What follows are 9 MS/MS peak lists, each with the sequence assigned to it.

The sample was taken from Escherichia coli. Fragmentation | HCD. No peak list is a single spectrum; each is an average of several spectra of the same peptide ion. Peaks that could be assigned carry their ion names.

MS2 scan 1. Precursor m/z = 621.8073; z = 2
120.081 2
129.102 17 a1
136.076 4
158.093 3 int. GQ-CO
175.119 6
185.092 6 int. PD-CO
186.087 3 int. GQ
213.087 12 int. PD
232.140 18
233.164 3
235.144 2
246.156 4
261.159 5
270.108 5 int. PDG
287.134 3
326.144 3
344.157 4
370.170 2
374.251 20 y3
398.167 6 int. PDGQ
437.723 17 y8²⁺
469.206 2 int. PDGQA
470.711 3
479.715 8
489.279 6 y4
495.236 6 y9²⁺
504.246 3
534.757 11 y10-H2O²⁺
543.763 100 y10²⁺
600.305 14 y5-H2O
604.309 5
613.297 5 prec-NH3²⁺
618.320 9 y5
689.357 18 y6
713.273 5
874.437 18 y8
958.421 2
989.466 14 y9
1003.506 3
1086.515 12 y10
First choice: [Carbamyl]-IPDGQAEDARK
Confidence in the match: secure

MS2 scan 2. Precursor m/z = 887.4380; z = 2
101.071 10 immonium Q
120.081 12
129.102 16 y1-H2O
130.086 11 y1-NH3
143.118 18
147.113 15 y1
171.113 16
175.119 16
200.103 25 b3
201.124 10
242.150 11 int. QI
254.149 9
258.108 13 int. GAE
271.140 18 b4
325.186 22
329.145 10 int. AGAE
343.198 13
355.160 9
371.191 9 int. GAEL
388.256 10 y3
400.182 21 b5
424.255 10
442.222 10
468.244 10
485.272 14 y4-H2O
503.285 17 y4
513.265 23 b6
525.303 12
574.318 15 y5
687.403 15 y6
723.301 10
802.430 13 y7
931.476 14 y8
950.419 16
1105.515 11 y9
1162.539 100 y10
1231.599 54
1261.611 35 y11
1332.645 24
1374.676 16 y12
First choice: AAGAELVGM[Carbamyl]EDLADQIK
Confidence in the match: secure

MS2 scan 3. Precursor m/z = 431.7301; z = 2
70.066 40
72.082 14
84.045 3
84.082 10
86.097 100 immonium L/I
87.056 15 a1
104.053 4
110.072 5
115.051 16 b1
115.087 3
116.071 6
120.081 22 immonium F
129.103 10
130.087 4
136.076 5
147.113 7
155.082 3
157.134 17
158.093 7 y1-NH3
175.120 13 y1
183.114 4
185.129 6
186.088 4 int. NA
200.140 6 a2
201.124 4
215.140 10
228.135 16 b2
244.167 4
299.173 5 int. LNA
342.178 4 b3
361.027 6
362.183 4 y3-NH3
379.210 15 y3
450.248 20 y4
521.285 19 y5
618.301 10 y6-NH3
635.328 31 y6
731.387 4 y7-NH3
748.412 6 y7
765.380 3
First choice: [Carbamyl]-ALNAAGFR
Confidence in the match: secure

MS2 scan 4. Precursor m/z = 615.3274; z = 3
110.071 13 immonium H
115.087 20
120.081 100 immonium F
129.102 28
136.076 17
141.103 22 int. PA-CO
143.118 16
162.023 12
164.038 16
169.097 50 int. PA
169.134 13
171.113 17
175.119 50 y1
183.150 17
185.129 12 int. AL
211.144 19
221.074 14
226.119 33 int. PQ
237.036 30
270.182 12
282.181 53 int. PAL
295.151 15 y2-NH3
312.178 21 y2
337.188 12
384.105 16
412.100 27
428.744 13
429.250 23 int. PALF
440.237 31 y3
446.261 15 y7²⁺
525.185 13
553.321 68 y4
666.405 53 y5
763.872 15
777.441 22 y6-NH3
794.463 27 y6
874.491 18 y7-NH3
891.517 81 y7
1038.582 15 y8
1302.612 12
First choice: [Benzoyl]-LPALFC[Carbamidomethyl]FPQILQHR
Confidence in the match: secure

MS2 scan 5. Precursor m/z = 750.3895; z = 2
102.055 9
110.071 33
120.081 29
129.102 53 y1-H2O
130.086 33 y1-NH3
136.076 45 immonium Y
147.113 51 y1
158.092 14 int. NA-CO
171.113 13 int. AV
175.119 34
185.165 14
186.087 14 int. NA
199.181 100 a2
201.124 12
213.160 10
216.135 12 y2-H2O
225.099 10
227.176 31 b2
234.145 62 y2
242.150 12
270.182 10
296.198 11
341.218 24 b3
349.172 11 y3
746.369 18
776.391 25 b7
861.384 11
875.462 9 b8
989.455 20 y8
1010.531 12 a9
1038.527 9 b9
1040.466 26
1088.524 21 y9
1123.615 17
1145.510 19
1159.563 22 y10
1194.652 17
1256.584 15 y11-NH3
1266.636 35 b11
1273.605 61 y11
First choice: LINAVQDVYLDSK with a sodium ion in place of a proton (+21.982 Da) (unlocalised)
Confidence in the match: secure

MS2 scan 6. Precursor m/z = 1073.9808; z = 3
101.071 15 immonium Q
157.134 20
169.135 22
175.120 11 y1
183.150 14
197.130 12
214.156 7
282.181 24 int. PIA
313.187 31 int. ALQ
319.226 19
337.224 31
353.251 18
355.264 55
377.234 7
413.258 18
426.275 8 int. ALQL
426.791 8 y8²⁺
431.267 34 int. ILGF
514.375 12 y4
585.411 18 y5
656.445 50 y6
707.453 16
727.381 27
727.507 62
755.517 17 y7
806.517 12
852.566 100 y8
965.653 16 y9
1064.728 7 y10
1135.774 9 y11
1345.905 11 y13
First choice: M[Oxidation]NILGFFQRLGRALQLPIAVLPVAALLLR
Confidence in the match: probable

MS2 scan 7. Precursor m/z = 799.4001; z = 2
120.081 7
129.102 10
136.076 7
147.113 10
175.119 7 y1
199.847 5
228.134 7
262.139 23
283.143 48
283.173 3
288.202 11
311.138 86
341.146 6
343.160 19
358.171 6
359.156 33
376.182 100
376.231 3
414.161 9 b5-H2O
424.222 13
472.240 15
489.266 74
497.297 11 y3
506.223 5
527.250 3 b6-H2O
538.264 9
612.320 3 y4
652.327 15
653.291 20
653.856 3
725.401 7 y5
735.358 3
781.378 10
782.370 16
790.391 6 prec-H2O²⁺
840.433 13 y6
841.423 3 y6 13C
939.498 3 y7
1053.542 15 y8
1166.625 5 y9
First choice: DASGTINVDIDH[Carbamidomethyl]KR
Confidence in the match: probable

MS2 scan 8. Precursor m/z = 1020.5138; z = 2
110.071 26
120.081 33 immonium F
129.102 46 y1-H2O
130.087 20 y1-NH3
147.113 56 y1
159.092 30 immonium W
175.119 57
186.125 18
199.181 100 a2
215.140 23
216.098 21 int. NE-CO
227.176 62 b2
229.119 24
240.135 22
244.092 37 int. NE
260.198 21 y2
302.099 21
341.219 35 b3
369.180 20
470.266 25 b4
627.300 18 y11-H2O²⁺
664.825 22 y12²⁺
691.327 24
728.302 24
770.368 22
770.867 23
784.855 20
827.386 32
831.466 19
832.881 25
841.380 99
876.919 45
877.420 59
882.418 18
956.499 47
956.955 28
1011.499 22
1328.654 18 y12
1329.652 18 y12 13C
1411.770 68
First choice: IINELEGIFEGAGWNVIK with a potassium ion in place of a proton (+37.956 Da) (unlocalised)
Confidence in the match: probable

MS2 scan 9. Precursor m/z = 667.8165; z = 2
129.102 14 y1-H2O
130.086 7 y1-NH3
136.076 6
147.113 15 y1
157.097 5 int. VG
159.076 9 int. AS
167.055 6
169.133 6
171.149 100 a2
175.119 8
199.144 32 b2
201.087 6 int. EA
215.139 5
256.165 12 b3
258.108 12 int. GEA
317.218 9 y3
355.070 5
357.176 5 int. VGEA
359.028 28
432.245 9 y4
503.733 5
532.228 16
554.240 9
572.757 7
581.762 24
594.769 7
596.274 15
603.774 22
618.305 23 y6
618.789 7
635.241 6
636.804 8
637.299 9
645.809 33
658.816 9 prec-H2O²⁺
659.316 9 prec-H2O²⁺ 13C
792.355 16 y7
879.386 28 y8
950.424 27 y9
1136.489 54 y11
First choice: VVGEASC[Propionamide]GEDAVK
Confidence in the match: secure